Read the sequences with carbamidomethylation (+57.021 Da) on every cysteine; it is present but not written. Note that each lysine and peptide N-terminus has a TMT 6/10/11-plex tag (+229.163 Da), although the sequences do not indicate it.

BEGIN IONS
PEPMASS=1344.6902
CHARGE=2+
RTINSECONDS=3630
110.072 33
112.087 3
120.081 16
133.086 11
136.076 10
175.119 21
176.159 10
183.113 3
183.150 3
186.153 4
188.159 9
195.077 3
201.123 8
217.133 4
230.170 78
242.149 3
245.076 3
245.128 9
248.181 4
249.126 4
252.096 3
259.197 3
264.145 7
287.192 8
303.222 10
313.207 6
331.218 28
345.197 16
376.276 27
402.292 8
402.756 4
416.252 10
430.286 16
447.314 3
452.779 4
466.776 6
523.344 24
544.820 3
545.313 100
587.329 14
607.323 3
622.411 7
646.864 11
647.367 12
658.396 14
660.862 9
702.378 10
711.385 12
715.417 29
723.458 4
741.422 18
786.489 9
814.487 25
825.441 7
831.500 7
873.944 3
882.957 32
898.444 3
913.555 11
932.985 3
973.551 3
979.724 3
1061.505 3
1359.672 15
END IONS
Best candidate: TVDIGVVTAEDALNYGFSGVM[+31.9898]LR
Chance of being right: 85%
Chemical formula: C115[13C]4H191N28[15N]O39S
Error: -0.8 ppm
Explained intensity: 51%
Backbone bonds with an ion: 12 of 22
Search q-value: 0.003
Organism: Mus musculus
Neutral mass: 2687.366 Da
Order taken from the database: T8-D11, A12-N14, G16-S18, G19-L22
Annotation:
imm. R-NH3	112.087
imm. F	120.081
imm. Y	136.076
y1+	175.119
whole tag	230.170
a1+	303.222
b1+	331.218
a2+	402.292
b2+	430.286
b3+	545.313
y5+	607.323
b4+	658.396
b5+	715.417
a6+	786.489
b6+	814.487
y8+	898.444
b7+	913.555
y9+	1061.505
y12+	1359.672

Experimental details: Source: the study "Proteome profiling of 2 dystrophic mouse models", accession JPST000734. The sample was sourced from Mus musculus. The sample: strain: C57BL/6 background; material: tibialis anterior muscle; health: mixed: healthy and Duchenne muscular dystrophy models; time: 16 weeks of age; multiplexed genotypes: wild type, mdx, mdx52 (3 mice each); fraction: IEF fraction 13. Proteolysis: trypsin. The mass spectrometer used was Q Exactive, with HCD as the fragmentation method.